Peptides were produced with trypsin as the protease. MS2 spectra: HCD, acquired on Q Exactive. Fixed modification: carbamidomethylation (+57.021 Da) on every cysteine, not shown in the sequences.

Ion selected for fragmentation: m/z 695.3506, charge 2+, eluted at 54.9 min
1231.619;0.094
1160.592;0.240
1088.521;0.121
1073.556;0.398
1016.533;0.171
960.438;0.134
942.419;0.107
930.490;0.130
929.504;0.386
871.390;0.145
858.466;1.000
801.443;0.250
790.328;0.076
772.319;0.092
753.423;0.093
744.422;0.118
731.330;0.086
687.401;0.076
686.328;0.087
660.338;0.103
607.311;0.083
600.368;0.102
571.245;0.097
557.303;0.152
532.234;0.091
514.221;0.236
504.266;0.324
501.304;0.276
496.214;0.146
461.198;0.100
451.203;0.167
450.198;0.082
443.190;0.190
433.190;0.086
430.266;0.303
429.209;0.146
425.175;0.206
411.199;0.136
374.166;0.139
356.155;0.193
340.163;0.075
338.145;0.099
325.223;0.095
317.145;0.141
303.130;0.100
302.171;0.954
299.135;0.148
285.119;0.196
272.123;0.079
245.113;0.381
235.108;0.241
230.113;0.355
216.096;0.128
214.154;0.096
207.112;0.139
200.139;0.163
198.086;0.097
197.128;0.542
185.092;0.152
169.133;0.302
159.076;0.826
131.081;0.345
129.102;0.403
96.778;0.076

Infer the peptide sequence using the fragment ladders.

The precursor has m/z 695.3506 and charge 2+, which gives a neutral mass of 1388.687 Da.

y series | from C-terminus | start H2O + H+ (19.018):
y 302.171: +283.153 = a gap that this step does not resolve
y 430.266: +128.095 = K
y 501.304: +71.038 = A
y 600.368: +99.064 = V
y 687.401: +87.033 = S
y 744.422: +57.021 = G
y 801.443: +57.021 = G
y 858.466: +57.023 = G
y 929.504: +71.038 = A
y 1016.533: +87.029 = S
y 1073.556: +57.023 = G
y 1160.592: +87.036 = S
y 1231.619: +71.027 = A
Difference between MH+ and the last y ion: 158.07 = a gap that may be A + S, or G + T (this step gives no order)

The b series goes from the N-terminus, and its starting value is a proton (1.007):
b2 159.076: +158.069 = a gap that may be A + S, or G + T (this step gives no order)
b3 230.113: +71.037 = A
b4 317.145: +87.032 = S
b5 374.166: +57.021 = G
b6 461.198: +87.032 = S
b7 532.234: +71.036 = A
b 790.328: +258.094 = possibly E + E
b 960.438: +170.110 = a gap that may be A + V, or G + L/I (this step gives no order)
b 1088.521: +128.083 = K
From: last b ion; to: whole peptide (MH+ - H2O); difference: 283.16 = a gap that this step does not resolve

These steps get as far as [158.069 Da]ASGSAGGGSVAK[283.153 Da], leaving the gaps open.

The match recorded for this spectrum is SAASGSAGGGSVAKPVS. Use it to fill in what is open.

SA accounts for the 158.069 gap (calc. 158.069).
PVS accounts for the 283.153 gap (calc. 283.153).
Calculated mass 1388.690 Da; observed 1388.687 Da.

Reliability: secure
Annotated peaks:
ion	m/z
a2	131.081
b2	159.076
PV-28 internal	169.133
PV internal	197.128
ASG-18 internal	198.086
AK internal	200.139
ASG internal	216.096
b3	230.113
b4-18	299.135
y3	302.171
ASGS internal	303.130
b4	317.145
KPV internal	325.223
b5-18	356.155
b5	374.166
y4	430.266
b6-18	443.190
b6	461.198
y5	501.304
b7-18	514.221
b7	532.234
b8-18	571.245
y6	600.368
y15-18^2	607.311
y7	687.401
y8	744.422
b11-18	772.319
b11	790.328
y9	801.443
y10	858.466
b12-18	871.390
y11	929.504
b13-18	942.419
b13	960.438
y12	1016.533
y13	1073.556
b14	1088.521
y14	1160.592
y15	1231.619